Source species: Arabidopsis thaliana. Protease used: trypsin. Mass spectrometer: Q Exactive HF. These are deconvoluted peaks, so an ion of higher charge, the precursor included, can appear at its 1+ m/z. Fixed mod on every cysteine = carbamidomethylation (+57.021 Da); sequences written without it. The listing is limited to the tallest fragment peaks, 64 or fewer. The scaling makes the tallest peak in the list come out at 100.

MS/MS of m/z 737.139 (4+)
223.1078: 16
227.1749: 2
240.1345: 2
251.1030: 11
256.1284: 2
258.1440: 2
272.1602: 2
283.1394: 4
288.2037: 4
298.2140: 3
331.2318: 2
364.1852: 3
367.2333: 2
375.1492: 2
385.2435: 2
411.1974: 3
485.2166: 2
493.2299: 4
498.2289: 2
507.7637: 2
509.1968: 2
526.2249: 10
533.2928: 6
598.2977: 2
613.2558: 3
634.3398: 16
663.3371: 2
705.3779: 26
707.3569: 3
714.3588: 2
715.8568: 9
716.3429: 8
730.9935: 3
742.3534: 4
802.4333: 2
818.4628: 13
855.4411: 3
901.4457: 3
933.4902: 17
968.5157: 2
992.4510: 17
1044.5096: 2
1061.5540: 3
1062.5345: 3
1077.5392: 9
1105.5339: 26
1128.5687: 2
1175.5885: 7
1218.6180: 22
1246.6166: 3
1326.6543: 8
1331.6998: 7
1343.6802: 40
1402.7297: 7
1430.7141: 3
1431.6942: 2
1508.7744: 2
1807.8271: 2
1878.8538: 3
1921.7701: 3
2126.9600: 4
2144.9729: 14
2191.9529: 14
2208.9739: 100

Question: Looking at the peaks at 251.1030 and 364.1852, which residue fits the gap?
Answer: Peak-to-peak difference 113.0822; matches leucine or isoleucine (L/I), residue mass 113.0841.

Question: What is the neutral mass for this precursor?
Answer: Multiplying (m/z − 1.00728) by 4 gives a neutral mass of 2944.527 Da.

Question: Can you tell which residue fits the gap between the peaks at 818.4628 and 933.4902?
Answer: Observed 115.0274, residue mass 115.0269, matched to aspartate (D).

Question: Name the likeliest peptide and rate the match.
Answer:
1. SYIEKPNCIILAISPANQDLATSDAIK - 99%

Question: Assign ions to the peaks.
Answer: 223.11 a2, 227.17 int II, 251.10 b2, 256.13 int SPA, 258.14 y5-H2O(2+), 272.16 int AIS, 283.14 int PAN, 298.21 int ILA, 331.23 y3, 364.19 b3, 375.15 int ATSD, 385.24 int LAIS, 411.20 int PANQ, 485.22 int PNCI, 493.23 b4, 526.22 int PANQD, 533.29 y5, 598.30 int PNCII, 634.34 y6, 663.34 y13-H2O(2+), 705.38 y7, 715.86 y14(2+), 818.46 y8, 933.49 y9, 992.45 b8, 1044.51 y10-NH3, 1061.55 y10, 1077.54 a9, 1105.53 b9, 1175.59 y11, 1218.62 b10, 1246.62 y12, 1326.65 y13-NH3, 1331.70 b11, 1343.68 y13, 1402.73 b12, 1430.71 y14

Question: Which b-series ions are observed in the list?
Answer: b2, b3, b4, b8, b9, b10, b11 and b12.

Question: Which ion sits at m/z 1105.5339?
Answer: m/z 1105.5339 is b9: the first 9 residues (SYIEKPNCI), charge 1+.